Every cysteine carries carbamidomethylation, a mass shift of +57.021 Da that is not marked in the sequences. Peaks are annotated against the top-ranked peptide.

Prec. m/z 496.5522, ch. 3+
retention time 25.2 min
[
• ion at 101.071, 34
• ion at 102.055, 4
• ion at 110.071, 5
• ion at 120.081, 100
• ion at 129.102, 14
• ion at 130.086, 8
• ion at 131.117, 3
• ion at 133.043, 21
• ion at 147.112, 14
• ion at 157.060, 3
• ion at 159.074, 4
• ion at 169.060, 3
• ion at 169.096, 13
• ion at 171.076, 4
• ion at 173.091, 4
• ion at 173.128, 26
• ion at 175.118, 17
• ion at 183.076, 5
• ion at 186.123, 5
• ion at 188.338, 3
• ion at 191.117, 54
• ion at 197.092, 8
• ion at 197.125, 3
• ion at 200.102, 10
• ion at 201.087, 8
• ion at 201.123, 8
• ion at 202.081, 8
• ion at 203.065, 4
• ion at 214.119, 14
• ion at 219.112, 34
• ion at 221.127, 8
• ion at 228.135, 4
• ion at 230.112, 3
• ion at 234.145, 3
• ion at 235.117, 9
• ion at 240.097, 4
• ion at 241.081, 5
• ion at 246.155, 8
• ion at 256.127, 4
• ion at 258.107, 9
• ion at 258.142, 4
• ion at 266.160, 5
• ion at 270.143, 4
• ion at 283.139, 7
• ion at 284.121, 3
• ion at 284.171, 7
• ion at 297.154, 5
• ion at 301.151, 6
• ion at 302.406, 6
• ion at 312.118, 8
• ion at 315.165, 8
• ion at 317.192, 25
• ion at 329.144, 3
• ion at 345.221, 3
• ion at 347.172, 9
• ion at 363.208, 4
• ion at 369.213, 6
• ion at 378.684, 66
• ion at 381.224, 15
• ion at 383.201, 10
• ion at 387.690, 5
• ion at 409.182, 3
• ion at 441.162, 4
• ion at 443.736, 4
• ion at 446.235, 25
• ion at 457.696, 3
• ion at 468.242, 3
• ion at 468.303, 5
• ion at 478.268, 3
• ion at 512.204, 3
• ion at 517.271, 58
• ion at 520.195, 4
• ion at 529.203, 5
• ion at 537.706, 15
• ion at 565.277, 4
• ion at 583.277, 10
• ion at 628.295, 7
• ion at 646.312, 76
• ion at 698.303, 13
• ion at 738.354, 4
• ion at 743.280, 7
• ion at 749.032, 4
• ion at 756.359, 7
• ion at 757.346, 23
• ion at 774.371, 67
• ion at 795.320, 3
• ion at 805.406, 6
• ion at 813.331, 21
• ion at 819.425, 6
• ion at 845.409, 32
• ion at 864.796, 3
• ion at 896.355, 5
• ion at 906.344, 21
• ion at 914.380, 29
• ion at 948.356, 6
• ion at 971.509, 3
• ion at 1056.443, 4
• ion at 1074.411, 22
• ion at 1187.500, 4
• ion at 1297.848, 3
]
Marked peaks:
  110.071 imm. H
  129.102 y1-H2O
  130.086 y1-NH3
  133.043 imm. C(cam)
  147.112 y1
  186.123 a2
  191.117 y3++
  197.092 b2-NH3
  214.119 b2
  266.160 y2-H2O
  283.139 b3-H2O
  284.121 b3-NH3
  284.171 y2
  297.154 int. NSL-H2O
  301.151 b3
  315.165 int. NSL
  363.208 y3-H2O
  381.224 y3
  457.696 y8++
  468.242 y4
  529.203 y9-NH3++
  537.706 y9++
  565.277 y5-H2O
  583.277 y5
  698.303 y6
  795.320 y7-H2O
  813.331 y7
  896.355 y8-H2O
  914.380 y8
  1074.411 y9
  1187.500 y10
Candidate sequences:
* VNSLCTDDDSPHK (confidence 0.99)
Mods: only the fixed ones
Precursor mass error: -0.7 ppm
Share of listed intensity explained: 28%
Neutral mass: 1486.635 Da
Order taken from the database: V1-N2
Further peaks fit a co-eluting peptide: FAQEAEAAR [z=2] - y1 175.118, b2 219.112, y2 246.155, y3 317.192, b3 347.172, y4 446.235, y5 517.271, y6 646.312, y7 774.371, y8 845.409

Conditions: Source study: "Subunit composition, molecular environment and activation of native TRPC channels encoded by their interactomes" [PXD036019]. The study's record names Mus musculus and Rattus norvegicus. Cleavage enzyme: trypsin.